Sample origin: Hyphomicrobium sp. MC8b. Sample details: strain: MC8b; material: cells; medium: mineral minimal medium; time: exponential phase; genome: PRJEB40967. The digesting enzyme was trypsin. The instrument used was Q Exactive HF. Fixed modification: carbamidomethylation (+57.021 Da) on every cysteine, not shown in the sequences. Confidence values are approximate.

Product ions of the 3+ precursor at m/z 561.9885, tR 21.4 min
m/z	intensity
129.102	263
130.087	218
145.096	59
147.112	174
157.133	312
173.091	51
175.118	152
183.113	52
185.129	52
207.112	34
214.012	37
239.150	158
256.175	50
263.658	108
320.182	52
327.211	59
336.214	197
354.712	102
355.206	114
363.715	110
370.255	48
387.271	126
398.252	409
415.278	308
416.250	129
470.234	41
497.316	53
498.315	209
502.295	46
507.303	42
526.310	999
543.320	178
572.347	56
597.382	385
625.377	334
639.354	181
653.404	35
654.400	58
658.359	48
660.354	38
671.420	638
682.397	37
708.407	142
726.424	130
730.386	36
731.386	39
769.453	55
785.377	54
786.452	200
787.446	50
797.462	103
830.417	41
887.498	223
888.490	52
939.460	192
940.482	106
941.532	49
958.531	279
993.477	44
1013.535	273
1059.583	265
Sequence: RLGAQVTATDVRPATK
Estimated probability: 99%
Lower-ranked matches: nothing close
Formula: C71H126N24O23
Error: +0.5 ppm
Matched intensity: 71%
Cleavages seen: 11 of 15
Neutral mass: 1682.944 Da
Ion assignments:
* 526.310 = b5
* 671.420 = y6
* 398.252 = b4
* 597.382 = a6
* 625.377 = b6
* 958.531 = y9
* 1013.535 = b10
* 1059.583 = y10
* 129.102 = y1-H2O
* 887.498 = y8
* 130.087 = y1-NH3
* 498.315 = a5
* 786.452 = y7
* 336.214 = y6^2+
* 147.112 = y1
* 708.407 = b7-H2O
* 726.424 = b7
* 416.250 = y4
* 355.206 = b7-NH3^2+
* 363.715 = b7^2+
* 263.658 = b5^2+
* 797.462 = b8
* 354.712 = b7-H2O^2+
* 145.096 = internal TA-CO
* 327.211 = b3
* 654.400 = y6-NH3
* 572.347 = y5
* 173.091 = internal TA
* 256.175 = internal VR
* 370.255 = a4
* 653.404 = y6-H2O